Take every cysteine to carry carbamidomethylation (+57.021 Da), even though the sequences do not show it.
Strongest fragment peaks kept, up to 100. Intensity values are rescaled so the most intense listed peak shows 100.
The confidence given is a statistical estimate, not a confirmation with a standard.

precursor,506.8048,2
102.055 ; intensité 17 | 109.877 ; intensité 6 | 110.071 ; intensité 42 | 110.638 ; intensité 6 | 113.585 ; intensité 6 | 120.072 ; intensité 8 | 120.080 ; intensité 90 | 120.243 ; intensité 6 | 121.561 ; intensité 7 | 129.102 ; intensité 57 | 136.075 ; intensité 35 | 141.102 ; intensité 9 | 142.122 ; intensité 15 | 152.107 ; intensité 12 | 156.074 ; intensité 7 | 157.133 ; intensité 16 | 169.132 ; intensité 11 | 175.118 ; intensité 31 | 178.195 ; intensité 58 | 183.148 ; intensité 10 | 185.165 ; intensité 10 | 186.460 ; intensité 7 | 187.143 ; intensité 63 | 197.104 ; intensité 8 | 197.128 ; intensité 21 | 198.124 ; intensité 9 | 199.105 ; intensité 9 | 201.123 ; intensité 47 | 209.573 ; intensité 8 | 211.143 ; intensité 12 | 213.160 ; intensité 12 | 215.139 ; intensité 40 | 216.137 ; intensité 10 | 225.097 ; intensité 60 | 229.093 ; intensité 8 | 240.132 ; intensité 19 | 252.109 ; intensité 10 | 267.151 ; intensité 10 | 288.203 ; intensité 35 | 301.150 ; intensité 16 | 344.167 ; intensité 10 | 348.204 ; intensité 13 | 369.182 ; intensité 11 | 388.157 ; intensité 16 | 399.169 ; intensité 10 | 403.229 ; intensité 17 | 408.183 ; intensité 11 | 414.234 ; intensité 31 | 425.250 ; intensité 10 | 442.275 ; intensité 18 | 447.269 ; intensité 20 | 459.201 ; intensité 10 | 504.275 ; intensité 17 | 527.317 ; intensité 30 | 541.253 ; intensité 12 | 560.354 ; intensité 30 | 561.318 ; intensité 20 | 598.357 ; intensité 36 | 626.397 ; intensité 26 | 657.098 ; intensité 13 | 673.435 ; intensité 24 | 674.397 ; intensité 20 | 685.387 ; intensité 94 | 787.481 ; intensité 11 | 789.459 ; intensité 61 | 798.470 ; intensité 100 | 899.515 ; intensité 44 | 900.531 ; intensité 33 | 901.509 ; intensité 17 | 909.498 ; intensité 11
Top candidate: LTLSALLD[Dehydrated]GK (65%); else LTLSALID[Dehydrated]GK (20%)
Leucine and isoleucine cannot be told apart here.
Peak labels for the leading candidate:
798.470  y8
685.387  y7
187.143  a2
129.102  y1-H2O
899.515  y9
215.139  b2
598.357  y6
414.234  y4
527.317  y5
197.128  b2-H2O
301.150  y3

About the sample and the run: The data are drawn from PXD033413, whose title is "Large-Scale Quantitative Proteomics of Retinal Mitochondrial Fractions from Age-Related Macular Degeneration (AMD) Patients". The sample analysed here came from Homo sapiens. The sample: material: retinal pigment epithelium, organelle-enriched fraction; clinical group: early AMD (Minnesota Grading System stage 2). Proteolytic enzyme: trypsin. Source instrument: Orbitrap Fusion Lumos.